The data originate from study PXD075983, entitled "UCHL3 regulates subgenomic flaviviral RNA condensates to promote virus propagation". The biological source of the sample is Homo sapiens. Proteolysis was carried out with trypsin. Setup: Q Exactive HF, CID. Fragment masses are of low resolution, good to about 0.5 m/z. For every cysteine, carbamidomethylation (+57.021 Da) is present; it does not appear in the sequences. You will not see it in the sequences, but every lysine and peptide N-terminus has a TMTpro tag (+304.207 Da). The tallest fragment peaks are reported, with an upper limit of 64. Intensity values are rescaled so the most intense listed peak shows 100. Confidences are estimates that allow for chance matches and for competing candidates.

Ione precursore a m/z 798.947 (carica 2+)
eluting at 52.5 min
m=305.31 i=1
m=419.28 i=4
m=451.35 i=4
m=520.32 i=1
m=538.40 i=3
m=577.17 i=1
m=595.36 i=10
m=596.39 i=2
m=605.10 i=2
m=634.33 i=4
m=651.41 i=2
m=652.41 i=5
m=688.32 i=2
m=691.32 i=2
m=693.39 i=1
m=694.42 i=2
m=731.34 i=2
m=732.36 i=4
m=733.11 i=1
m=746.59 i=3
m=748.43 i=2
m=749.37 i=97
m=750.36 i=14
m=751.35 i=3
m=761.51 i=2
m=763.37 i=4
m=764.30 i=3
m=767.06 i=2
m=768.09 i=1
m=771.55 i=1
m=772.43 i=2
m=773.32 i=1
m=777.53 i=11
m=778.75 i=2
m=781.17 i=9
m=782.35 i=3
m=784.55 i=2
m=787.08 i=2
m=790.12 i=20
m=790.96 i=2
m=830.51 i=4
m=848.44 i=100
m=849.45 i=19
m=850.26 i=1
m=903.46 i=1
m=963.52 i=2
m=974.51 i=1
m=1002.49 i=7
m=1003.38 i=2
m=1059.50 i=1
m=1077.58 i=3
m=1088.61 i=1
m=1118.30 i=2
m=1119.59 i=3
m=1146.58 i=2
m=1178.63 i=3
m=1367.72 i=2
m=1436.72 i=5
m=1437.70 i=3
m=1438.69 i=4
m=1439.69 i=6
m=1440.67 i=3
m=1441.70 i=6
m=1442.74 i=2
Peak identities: 451.35 y1 +K | 538.40 y2 +S | 595.36 y3 +G | 694.42 y4 +V | 848.44 y6 +PG | 963.52 y7 +D | 1077.58 y8 +N | 1178.63 y9 +T | 419.28 b1 +N | 634.33 b3 +TN | 749.37 b4 +D | 903.46 b6 +PG | 1002.49 b7 +V | 1146.58 b9 +GS | 830.51 y6-H2O | 732.36 b4-NH3 | 790.12 precursor-H2O++ | 596.39 y3 iso1 | 750.36 b4 iso1 | 849.45 y6 iso1 | 1003.38 b7 iso1
Best candidate: NTNDPGVGSK [almost certain]
Modifications: only the fixed ones
Intensity explained: 73%
Bond coverage: 8 of 9
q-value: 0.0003
Organism: Homo sapiens
Precursor neutral mass: 1595.879 Da
Order not fixed by the main ion series: P5-G6